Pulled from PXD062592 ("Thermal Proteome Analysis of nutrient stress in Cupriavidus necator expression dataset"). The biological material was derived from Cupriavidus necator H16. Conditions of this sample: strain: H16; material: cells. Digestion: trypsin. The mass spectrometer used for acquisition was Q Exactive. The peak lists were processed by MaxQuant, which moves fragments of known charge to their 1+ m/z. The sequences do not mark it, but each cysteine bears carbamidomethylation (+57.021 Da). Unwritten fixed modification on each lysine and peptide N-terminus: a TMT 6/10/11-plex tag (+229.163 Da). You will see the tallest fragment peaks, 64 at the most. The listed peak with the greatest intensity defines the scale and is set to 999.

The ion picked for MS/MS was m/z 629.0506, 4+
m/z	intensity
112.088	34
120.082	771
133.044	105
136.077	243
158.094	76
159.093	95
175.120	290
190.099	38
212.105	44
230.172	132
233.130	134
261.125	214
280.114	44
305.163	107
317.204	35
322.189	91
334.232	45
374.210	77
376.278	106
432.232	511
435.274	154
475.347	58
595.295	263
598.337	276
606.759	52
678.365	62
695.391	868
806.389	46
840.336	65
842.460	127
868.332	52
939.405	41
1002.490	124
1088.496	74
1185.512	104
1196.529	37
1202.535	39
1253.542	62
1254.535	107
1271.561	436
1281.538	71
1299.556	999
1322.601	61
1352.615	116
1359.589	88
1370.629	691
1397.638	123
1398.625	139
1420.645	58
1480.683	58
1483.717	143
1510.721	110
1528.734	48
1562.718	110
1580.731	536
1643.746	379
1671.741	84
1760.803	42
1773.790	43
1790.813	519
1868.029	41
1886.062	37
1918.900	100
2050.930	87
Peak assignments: -
Plausible peptides: unidentified